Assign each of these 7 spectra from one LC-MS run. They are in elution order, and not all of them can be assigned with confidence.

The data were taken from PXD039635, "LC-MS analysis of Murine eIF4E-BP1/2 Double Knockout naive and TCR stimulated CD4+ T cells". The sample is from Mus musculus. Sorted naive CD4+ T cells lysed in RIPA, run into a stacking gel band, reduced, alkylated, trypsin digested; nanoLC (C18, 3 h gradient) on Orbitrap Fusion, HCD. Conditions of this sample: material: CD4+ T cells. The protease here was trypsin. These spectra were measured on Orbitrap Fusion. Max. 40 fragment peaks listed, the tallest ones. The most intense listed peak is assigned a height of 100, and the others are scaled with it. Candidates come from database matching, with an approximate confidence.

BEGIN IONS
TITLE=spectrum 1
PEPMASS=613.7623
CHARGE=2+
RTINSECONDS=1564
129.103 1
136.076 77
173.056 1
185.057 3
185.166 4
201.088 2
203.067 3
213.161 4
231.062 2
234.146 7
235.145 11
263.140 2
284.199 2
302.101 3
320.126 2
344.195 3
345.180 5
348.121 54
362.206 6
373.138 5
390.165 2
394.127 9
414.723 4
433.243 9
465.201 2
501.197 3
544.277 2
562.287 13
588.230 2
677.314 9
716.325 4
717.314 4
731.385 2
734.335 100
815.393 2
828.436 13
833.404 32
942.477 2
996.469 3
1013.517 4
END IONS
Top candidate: HHMSM[Oxidation]WEPR
Estimated confidence: 0.35
Lower-ranked matches: HHM[Oxidation]SMWEPR 0.20
The fragments leave the site open.
Observed mass: 1225.510 Da
Peak annotations (top candidate): 716.325 is y5-18, 717.314 is y5-17, 734.335 is y5
Probable co-eluting peptide: VLANPGNSQVAR [z=2] - 213.161 is b2, 284.199 is b3, 828.436 is y8, 942.477 is y9, 1013.517 is y10

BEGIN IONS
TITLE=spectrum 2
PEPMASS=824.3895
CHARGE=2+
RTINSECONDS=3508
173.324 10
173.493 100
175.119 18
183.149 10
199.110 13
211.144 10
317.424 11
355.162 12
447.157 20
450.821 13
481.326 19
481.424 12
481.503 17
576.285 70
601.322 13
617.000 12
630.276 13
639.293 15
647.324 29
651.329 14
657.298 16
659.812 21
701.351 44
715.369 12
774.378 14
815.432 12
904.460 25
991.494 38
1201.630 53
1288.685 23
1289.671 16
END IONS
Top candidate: TPC[Carboxymethyl]SPLSGSLAPSNMK
Estimated confidence: 0.90
Precursor error: +0.0 ppm
Observed mass: 1646.764 Da
Peak annotations: 183.149 is int. PL-28, 199.110 is b2, 211.144 is int. PL, 447.157 is b4, 576.285 is y5, 601.322 is y12^2, 639.293 is b6-18, 647.324 is y6, 657.298 is b6, 904.460 is y9, 991.494 is y10, 1201.630 is y12

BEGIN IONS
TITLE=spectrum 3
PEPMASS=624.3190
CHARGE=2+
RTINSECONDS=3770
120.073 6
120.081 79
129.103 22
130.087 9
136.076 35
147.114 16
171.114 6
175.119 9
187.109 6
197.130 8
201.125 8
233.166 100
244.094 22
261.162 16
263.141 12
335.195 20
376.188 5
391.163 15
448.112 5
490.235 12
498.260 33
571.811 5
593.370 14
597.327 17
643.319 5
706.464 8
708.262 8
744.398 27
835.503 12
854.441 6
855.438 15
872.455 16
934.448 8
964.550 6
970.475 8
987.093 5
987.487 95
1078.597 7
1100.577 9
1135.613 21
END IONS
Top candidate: FIDQFVYSTK
Estimated confidence: 0.99
Precursor error: +0.0 ppm
Observed mass: 1246.623 Da
Peak annotations: 120.081 is F immonium, 129.103 is y1-18, 130.087 is y1-17, 136.076 is Y immonium, 147.114 is y1, 233.166 is a2, 244.094 is int. DQ, 261.162 is b2, 263.141 is int. VY, 335.195 is y3, 376.188 is b3, 391.163 is int. DQF, 490.235 is int. DQFV, 498.260 is y4, 597.327 is y5, 744.398 is y6, 854.441 is y7-18, 855.438 is y7-17, 872.455 is y7, 987.487 is y8, 1100.577 is y9

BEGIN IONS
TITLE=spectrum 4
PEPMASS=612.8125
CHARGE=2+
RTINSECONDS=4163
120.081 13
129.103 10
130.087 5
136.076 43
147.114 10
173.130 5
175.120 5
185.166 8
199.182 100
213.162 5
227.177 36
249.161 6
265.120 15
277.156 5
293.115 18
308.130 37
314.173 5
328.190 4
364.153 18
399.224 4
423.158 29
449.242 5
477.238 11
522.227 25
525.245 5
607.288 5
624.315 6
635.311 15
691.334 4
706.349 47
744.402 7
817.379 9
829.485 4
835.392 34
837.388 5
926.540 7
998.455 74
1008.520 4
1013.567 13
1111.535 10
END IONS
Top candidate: LLYEALVDC[Carboxymethyl]K
Estimated confidence: 0.99
Precursor error: -0.3 ppm
Observed mass: 1223.610 Da
Peak annotations: 129.103 is y1-18, 130.087 is y1-17, 136.076 is Y immonium, 147.114 is y1, 185.166 is int. LV-28, 199.182 is a2, 213.162 is int. LV, 227.177 is b2, 249.161 is int. LY-28, 265.120 is int. YE-28, 277.156 is int. LY, 293.115 is int. YE, 308.130 is y2, 314.173 is int. EAL, 328.190 is int. LVD, 364.153 is int. YEA, 399.224 is int. ALVD, 423.158 is y3, 477.238 is int. LYEA, 522.227 is y4, 635.311 is y5, 706.349 is y6, 817.379 is y7-18, 835.392 is y7, 998.455 is y8, 1111.535 is y9

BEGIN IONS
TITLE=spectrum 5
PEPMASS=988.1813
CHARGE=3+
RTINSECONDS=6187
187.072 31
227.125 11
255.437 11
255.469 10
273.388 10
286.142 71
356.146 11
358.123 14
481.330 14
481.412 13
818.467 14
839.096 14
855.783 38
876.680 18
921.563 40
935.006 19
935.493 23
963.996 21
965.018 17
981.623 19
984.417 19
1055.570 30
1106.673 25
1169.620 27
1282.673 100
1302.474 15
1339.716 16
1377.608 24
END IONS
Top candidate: GEVLPEEVTEESLEESVGKPLYLIFR
Estimated confidence: 0.90
Precursor error: -0.1 ppm
Observed mass: 2961.522 Da
Peak annotations: 187.072 is b2, 286.142 is b3, 356.146 is int. PEE, 921.563 is y7, 1055.570 is y18^2, 1106.673 is y9, 1169.620 is y20^2, 1282.673 is y22^2

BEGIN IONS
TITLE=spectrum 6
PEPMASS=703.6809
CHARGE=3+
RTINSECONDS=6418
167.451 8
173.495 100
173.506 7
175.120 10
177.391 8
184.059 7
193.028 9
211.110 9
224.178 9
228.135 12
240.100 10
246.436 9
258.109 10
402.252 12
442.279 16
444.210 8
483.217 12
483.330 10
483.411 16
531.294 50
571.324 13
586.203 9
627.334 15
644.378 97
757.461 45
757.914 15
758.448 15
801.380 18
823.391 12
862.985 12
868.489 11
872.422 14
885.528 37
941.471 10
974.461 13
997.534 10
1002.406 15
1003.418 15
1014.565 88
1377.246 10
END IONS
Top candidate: INSC[Carboxymethyl]FSANTVEQIIENLR
Estimated confidence: 0.90
Precursor error: +0.0 ppm
Observed mass: 2108.021 Da
Peak annotations: 175.120 is y1, 211.110 is b2-17, 228.135 is b2, 240.100 is int. EQ-18, 258.109 is int. EQ, 402.252 is y3, 444.210 is int. NTVE, 531.294 is y4, 644.378 is y5, 757.461 is y6, 868.489 is y7-17, 885.528 is y7, 941.471 is y16^2, 997.534 is y8-17, 1014.565 is y8

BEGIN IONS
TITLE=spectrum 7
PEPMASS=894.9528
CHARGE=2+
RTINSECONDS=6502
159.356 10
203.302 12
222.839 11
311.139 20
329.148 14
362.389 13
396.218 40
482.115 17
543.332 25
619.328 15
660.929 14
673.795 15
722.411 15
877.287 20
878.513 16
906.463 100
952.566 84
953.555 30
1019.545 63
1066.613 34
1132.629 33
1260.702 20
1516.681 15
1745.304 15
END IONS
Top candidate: EAQAEQLLGMVAC[Carboxymethyl]LVR
Estimated confidence: 0.90
Precursor error: +0.0 ppm
Observed mass: 1787.891 Da
Peak annotations: 311.139 is b3-18, 329.148 is b3, 619.328 is y5, 906.463 is y8, 1019.545 is y9, 1132.629 is y10